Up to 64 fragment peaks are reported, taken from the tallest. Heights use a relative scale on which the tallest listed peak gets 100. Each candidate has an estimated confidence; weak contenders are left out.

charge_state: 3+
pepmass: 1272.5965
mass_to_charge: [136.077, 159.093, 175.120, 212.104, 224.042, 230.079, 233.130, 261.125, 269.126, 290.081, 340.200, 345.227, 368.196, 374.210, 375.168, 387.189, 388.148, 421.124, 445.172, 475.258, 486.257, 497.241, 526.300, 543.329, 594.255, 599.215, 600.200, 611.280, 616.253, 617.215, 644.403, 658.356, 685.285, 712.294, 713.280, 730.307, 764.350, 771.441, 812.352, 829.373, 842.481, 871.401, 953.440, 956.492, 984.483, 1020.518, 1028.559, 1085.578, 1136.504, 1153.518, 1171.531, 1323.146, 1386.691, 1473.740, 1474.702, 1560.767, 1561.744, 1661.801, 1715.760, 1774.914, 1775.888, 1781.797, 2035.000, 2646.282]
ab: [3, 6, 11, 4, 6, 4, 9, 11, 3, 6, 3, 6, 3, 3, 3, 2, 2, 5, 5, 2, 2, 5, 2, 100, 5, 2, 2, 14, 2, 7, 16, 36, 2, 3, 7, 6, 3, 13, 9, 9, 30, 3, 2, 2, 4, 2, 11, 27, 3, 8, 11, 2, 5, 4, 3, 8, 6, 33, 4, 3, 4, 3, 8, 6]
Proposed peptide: NDNTGDIVN[Deamidated]GGLPNGVENPYITSSDWGWAIDPTGLR
P(correct): 0.90
Competing matches: none close
Mods: deamidation on N9
Explained intensity: 82%
Bond coverage: 18 of 35
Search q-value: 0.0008
Protein's organism: Bacillus subtilis
Precursor neutral mass: 3814.768 Da
Fragment ions:
543.329 y5
658.356 y6
1661.801 y15
842.481 y8
1085.578 y10
611.280 int PNGVEN
771.441 y7
1028.559 y9
261.125 int PY
175.120 y1
1171.531 b12
812.352 b8-NH3
233.130 int PY-CO
829.373 b8
1560.767 y14
2035.000 y18
1153.518 b12-H2O
617.215 b6
713.280 b7-NH3
730.307 b7
345.227 y3
159.093 immonium W
497.241 int PNGVE
445.172 b4
1386.691 y12
212.104 int PN
230.079 b2
375.168 int NPY
136.077 immonium Y
374.210 int PYI
269.126 int PNG
368.196 int PNGV
712.294 b7-H2O
1781.797 b18
600.200 b6-NH3
599.215 b6-H2O
387.189 int TGDI
475.258 int PYIT
1323.146 y24++
526.300 y5-NH3
388.148 int DNTG

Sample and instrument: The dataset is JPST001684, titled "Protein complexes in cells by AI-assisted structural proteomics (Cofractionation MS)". The sample was prepared from Bacillus subtilis subsp. subtilis str. 168. The sample: strain: 168. Digestion: trypsin. Acquisition was done on Q Exactive.